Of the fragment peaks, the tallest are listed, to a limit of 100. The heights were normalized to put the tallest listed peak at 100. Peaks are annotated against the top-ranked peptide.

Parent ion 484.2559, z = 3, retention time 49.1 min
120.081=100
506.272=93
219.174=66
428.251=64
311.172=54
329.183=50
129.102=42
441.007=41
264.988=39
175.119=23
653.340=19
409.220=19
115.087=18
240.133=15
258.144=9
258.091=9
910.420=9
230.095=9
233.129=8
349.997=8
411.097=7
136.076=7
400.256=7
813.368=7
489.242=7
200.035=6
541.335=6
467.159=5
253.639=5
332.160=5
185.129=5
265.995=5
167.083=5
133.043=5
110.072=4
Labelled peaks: 175.119 -> y1+ +R; 409.220 -> y3+ +YA; 506.272 -> y4+ +P; 253.639 -> y4++; 653.340 -> y5+ +F; 813.368 -> y6+ +C(cam); 910.420 -> y7+ +P; 258.144 -> b2+ +(cam)-VT; 329.183 -> b3+ +A; 428.251 -> b4+ +V; 541.335 -> b5+ +I; 489.242 -> y4-NH3+; 240.133 -> b2-H2O+; 311.172 -> b3-H2O+; 129.102 -> a1+; 400.256 -> a4+; 230.095 -> int. PC(cam)-CO; 258.091 -> int. PC(cam); 332.160 -> int. PYA; 120.081 -> imm(F); 133.043 -> imm(C(cam)); 136.076 -> imm(Y)
Peptide call: (cam)-VTAVIPC(cam)FPYAR, 75%
Measured neutral mass: 1449.746 Da

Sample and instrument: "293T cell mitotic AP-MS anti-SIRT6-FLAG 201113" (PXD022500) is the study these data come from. Source organism: Homo sapiens. Digested with trypsin. The instrument in this experiment was Q Exactive HF; ions were fragmented by HCD.